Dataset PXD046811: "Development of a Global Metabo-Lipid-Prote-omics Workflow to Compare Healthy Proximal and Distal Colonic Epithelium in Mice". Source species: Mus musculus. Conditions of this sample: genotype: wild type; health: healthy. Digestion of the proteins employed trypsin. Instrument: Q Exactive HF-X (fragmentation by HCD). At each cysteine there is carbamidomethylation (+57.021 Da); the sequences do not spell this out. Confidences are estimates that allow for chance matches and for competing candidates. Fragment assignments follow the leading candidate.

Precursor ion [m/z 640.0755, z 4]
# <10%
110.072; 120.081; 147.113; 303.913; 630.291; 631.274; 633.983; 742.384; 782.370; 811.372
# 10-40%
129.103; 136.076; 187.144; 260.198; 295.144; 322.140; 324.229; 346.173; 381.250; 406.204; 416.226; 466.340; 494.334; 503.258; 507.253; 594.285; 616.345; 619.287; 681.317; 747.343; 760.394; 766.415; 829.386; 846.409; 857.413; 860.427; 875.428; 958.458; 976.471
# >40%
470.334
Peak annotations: 110.072 -> immonium H, 406.204 -> y4, 507.253 -> y5, 594.285 -> y6, 681.317 -> y7, 766.415 -> b7, 782.370 -> y8
Candidate: TVHIN(+0.98)SIPAPEKADTSLTSSTSSGR - medium
Precursor neutral mass: 2556.273 Da